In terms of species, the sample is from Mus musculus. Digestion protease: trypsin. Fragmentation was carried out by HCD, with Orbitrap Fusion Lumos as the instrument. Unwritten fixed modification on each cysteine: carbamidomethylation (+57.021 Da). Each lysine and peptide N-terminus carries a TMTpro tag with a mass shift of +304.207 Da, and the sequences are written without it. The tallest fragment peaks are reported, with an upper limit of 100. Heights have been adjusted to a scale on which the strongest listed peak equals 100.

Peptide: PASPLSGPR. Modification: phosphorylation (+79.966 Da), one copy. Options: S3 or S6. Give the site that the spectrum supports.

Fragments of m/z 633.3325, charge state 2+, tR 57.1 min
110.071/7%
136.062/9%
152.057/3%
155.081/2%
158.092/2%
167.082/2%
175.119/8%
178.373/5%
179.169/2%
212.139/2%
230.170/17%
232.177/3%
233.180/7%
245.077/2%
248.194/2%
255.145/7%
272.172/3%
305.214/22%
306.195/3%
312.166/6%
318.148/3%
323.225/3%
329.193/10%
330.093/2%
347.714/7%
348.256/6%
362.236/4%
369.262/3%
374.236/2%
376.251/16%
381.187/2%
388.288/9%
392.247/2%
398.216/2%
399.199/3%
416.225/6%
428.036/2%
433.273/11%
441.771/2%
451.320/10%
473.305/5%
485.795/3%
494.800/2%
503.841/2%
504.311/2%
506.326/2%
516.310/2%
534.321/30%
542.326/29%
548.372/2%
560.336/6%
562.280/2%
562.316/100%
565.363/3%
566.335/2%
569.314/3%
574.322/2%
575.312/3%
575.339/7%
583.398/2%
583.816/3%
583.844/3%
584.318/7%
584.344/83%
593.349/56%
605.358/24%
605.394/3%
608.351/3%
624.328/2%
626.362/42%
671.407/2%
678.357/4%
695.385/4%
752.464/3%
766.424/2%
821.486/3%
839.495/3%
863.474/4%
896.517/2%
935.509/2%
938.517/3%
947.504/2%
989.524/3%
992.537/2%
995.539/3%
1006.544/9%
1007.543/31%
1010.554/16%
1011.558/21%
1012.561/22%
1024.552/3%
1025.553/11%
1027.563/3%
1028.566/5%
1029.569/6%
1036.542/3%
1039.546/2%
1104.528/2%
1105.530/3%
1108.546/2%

The assignment to S3 agrees with y4 at 416.225 and y6 at 626.362, while the assignment to S6 does not. The answer is S3, corresponding to PAS(+79.97)PLSGPR.

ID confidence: 0.99
Fragment assignments: 175.119 y1, 272.172 y2, 329.193 y3, 416.225 y4, 626.362 y6, 473.305 b2, 158.092 y1-NH3, 255.145 y2-NH3, 312.166 y3-NH3, 398.216 y4-H2O, 399.199 y4-NH3, 608.351 y6-H2O, 695.385 y7-H3PO4, 766.424 y8-H3PO4, 542.326 b3-H3PO4, 752.464 b5-H3PO4, 839.495 b6-H3PO4, 896.517 b7-H3PO4, 584.344 precursor-H3PO4++, 624.328 precursor-H2O++, 305.214 intact tag